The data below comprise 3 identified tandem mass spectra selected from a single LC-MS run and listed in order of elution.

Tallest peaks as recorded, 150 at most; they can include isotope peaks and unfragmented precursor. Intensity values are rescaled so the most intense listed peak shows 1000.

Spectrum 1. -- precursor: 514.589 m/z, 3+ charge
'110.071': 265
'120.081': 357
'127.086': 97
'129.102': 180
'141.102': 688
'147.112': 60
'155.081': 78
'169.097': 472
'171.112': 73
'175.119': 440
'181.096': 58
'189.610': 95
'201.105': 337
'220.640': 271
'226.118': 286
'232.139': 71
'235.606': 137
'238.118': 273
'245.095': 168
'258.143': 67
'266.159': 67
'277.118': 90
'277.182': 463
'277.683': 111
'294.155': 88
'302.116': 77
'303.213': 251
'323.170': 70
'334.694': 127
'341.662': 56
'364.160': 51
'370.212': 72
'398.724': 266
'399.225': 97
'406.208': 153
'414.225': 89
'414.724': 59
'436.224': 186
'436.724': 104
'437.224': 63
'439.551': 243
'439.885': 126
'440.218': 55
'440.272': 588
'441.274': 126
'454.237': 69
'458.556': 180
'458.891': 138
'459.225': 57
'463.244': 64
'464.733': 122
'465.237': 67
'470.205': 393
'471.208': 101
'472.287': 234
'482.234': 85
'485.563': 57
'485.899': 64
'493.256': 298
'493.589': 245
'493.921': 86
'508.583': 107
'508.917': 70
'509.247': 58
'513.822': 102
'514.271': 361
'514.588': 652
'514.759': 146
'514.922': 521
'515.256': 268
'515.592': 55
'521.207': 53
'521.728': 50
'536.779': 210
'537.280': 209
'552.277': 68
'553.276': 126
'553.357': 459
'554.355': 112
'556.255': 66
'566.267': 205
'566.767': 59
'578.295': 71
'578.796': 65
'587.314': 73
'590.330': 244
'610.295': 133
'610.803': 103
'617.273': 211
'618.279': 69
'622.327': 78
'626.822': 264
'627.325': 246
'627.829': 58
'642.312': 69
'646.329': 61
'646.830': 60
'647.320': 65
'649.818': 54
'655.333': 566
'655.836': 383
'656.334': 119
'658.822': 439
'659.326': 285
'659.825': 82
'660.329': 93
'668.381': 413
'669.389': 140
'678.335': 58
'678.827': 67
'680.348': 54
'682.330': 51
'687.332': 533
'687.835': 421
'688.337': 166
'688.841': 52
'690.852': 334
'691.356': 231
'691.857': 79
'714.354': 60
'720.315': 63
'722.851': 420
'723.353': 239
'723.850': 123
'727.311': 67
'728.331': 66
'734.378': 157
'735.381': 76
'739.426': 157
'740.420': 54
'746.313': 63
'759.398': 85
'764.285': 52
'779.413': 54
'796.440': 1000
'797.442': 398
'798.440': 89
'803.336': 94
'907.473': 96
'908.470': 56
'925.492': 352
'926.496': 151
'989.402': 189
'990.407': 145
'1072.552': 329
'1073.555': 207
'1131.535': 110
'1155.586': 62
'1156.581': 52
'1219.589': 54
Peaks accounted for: y1 (175.119), y2 (303.213), y3 (440.272), y3^2+ (220.640), y4 (553.357), y4^2+ (277.182), y5 (668.381), y5^2+ (334.694), y6 (739.426), y6^2+ (370.212), y7 (796.440), y7^2+ (398.724), y8^2+ (463.244), y9 (1072.552), y9^2+ (536.779), y10 (1219.589), y10^2+ (610.295), y11^2+ (658.822), y11^3+ (439.551), y12^2+ (687.332), y12^3+ (458.556), y13^2+ (722.851), y13^3+ (482.234), b2 (169.097), b3 (226.118), b4 (323.170), b5 (470.205), b6 (617.273), b7 (746.313), b8 (803.336), b10 (989.402), y7-17 (779.413), y8-18 (907.473), y8-18^2+ (454.237), y10-64 (1155.586), y10-64^2+ (578.295), y11-64^2+ (626.822), y11-18^2+ (649.818), y12-64^2+ (655.333), y12-18^2+ (678.335), y12-17^2+ (678.827), y13-64^2+ (690.852), b5-64 (406.208), b6-64 (553.276), a2 (141.102), precursor-64^3+ (493.256), precursor-18^3+ (508.583), precursor^3+ (514.588), internal-GP-28 (127.086), internal-GP (155.081), internal-PM(ox) (245.095), internal-HK (266.159), internal-FE (277.118), internal-GPM(ox) (302.116), internal-PM(ox)FE (521.207), immonium H (110.071), immonium F (120.081), y4^2+ M+1 (277.683), y7^2+ M+1 (399.225), y11^3+ M+1 (439.885), y11^3+ M+2 (440.218), y3 M+1 (441.274), y12^3+ M+1 (458.891), y12^3+ M+2 (459.225), b5 M+1 (471.208), precursor-64^3+ M+1 (493.589), precursor-64^3+ M+2 (493.921), precursor-18^3+ M+1 (508.917), precursor-18^3+ M+2 (509.247), precursor^3+ M+1 (514.922), precursor^3+ M+2 (515.256), precursor^3+ M+3 (515.592), y9^2+ M+1 (537.280), y4 M+1 (554.355), y10-64^2+ M+1 (578.796), b6 M+1 (618.279), y11-64^2+ M+1 (627.325), y11-64^2+ M+2 (627.829), y12-64^2+ M+1 (655.836), y12-64^2+ M+2 (656.334), y11^2+ M+1 (659.326), y11^2+ M+2 (659.825), y11^2+ M+3 (660.329), y5 M+1 (669.389), y12^2+ M+1 (687.835), y12^2+ M+2 (688.337), y12^2+ M+3 (688.841), y13-64^2+ M+1 (691.356), y13-64^2+ M+2 (691.857), y13^2+ M+1 (723.353), y13^2+ M+2 (723.850), y7 M+1 (797.442), y7 M+2 (798.440), y8-18 M+1 (908.470), b10 M+1 (990.407), y9 M+1 (1073.555), y10-64 M+1 (1156.581)
Peptide matches:
1. PAGPM(ox)FEGADIHKR (99%)

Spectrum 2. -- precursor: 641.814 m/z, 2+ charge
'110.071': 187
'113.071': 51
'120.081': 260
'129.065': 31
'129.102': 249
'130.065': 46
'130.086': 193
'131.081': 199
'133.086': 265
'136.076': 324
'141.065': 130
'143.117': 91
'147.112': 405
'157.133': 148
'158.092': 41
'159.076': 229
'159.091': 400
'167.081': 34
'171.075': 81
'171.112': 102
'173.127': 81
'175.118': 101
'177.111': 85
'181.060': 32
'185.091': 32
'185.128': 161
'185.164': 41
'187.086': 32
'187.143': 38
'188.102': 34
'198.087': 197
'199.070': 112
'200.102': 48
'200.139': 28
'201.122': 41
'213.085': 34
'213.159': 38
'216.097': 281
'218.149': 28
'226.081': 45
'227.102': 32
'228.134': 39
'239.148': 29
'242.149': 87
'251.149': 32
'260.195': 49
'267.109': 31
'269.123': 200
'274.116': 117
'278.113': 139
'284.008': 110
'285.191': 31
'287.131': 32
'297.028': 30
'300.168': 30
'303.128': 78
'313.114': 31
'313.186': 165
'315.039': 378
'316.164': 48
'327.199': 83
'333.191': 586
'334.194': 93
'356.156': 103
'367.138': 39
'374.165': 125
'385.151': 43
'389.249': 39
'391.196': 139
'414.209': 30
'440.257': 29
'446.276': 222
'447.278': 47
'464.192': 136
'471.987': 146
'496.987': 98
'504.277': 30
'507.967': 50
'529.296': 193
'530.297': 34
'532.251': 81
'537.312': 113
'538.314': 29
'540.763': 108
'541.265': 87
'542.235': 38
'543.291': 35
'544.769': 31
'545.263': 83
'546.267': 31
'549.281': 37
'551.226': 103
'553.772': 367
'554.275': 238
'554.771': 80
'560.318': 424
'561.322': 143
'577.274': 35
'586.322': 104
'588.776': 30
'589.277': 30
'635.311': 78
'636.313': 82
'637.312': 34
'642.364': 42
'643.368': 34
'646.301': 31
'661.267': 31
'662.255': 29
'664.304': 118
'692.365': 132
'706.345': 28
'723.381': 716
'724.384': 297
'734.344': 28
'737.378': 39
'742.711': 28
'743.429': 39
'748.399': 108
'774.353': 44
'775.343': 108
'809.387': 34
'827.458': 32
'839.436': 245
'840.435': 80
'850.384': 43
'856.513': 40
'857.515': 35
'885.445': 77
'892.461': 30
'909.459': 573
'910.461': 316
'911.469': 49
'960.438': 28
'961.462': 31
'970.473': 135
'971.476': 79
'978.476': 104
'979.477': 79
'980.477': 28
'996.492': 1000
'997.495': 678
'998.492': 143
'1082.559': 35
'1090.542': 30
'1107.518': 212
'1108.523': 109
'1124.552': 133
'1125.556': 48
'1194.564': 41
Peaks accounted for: y1 (147.112), y2 (333.191), y3 (446.276), y4 (560.318), y5 (723.381), y6 (909.459), y7 (996.492), y8 (1124.552), b2 (159.076), b3 (287.131), b4 (374.165), y1-18 (129.102), y1-17 (130.086), y2-17 (316.164), y4-17 (543.291), y7-18 (978.476), y8-17 (1107.518), y8-18^2+ (553.772), y9-17 (1194.564), b2-18 (141.065), b3-18 (269.123), b4-18 (356.156), b5-18 (542.235), a2 (131.081), internal-SQ-28 (188.102), internal-SQ-18 (198.087), internal-NL-28 (200.139), internal-SQ (216.097), internal-NL (228.134), internal-SW (274.116), internal-YN (278.113), internal-LW (300.168), internal-SQS (303.128), internal-YNL (391.196), internal-WYN (464.192), internal-SWYN (551.226), internal-WYNL (577.274), immonium Y (136.076), immonium W (159.091), y2 M+1 (334.194), y3 M+1 (447.278), y8-18^2+ M+1 (554.275), y8-18^2+ M+2 (554.771), y4 M+1 (561.322), y5 M+1 (724.384), y6 M+1 (910.461), y6 M+2 (911.469), y7-18 M+1 (979.477), y7-18 M+2 (980.477), y7 M+1 (997.495), y7 M+2 (998.492), y8-17 M+1 (1108.523), y8 M+1 (1125.556)
Peptide matches:
1. ASQSWYNLWK (99%)

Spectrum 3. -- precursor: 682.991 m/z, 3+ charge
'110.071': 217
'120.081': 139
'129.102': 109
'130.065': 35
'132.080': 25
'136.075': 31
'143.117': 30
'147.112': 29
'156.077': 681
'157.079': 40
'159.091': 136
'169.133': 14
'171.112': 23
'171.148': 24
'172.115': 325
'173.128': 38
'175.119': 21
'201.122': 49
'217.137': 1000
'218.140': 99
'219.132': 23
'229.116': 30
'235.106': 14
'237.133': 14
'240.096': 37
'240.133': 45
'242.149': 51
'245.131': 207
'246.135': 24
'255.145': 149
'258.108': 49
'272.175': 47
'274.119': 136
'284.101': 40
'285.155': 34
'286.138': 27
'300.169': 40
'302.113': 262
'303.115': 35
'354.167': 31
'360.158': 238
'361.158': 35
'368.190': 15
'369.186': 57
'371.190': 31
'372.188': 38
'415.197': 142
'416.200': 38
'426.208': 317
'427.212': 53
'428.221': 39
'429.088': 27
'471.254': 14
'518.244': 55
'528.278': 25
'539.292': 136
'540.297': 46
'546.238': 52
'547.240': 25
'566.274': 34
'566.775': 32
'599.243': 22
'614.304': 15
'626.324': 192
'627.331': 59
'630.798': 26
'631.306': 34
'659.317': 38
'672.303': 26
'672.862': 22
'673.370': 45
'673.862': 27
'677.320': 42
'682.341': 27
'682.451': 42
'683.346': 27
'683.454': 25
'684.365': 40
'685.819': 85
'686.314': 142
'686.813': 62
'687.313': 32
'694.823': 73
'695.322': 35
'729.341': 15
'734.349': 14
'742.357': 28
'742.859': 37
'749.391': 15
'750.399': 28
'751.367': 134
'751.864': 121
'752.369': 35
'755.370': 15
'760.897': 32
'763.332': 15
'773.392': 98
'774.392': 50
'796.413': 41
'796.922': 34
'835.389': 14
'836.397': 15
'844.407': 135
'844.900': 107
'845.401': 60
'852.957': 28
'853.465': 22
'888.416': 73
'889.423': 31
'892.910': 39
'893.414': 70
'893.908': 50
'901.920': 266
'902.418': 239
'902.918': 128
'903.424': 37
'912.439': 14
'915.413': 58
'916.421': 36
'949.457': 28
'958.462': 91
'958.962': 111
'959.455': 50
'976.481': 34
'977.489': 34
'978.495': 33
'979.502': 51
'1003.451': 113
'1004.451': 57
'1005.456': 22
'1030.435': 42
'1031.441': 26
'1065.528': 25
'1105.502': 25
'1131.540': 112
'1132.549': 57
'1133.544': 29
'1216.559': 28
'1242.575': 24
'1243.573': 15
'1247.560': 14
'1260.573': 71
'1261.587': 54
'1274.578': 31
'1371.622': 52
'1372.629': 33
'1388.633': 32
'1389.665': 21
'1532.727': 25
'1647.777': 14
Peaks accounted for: y1 (156.077), y2 (255.145), y3 (369.186), y4 (426.208), y5 (539.292), y6 (626.324), y7 (773.392), y8 (888.416), y9 (1003.451), y10 (1131.540), y10^2+ (566.274), y11 (1260.573), y11^2+ (630.798), y12 (1388.633), y12^2+ (694.823), y13^2+ (751.367), y14^2+ (844.407), y15^2+ (901.920), y16^2+ (958.462), b2 (245.131), b3 (360.158), b4 (546.238), b5 (659.317), b10 (1274.578), y2-18 (237.133), y11-18 (1242.575), y12-17 (1371.622), y12-18^2+ (685.819), y12-17^2+ (686.314), y13-18^2+ (742.357), y13-17^2+ (742.859), y15-18^2+ (892.910), y15-17^2+ (893.414), y16-18^2+ (949.457), a2 (217.137), a4 (518.244), precursor-17^3+ (677.320), internal-LG-28 (143.117), internal-LG (171.112), internal-SL-28 (173.128), internal-SL (201.122), internal-LD (229.116), internal-FS (235.106), internal-QE-18 (240.096), internal-LQ (242.149), internal-QE (258.108), internal-WL-28 (272.175), internal-DW-28 (274.119), internal-LGN (285.155), internal-WL (300.169), internal-DW (302.113), internal-LQE (371.190), internal-SLGN (372.188), internal-LDW (415.197), internal-LDWL (528.278), immonium H (110.071), immonium F (120.081), immonium W (159.091), y1 M+1 (157.079), a2 M+1 (218.140), b2 M+1 (246.135), internal-DW M+1 (303.115), b3 M+1 (361.158), internal-LDW M+1 (416.200), y4 M+1 (427.212), y5 M+1 (540.297), b4 M+1 (547.240), y10^2+ M+1 (566.775), y6 M+1 (627.331), y12-17^2+ M+1 (686.813), y12-17^2+ M+2 (687.313), y12^2+ M+1 (695.322), y13^2+ M+1 (751.864), y13^2+ M+2 (752.369), y7 M+1 (774.392), y8 M+1 (889.423), y15-17^2+ M+1 (893.908), y15^2+ M+1 (902.418), y15^2+ M+2 (902.918), y15^2+ M+3 (903.424), y16^2+ M+1 (958.962), y16^2+ M+2 (959.455), y9 M+1 (1004.451), y9 M+2 (1005.456), y10 M+1 (1132.549), y10 M+2 (1133.544), y11-18 M+1 (1243.573), y11 M+1 (1261.587), y12-17 M+1 (1372.629)
Peptide matches:
1. MLDWLQEKDDFSLGNVH (99%)

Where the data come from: Organism(s): Homo sapiens. Fragmentation technique: HCD.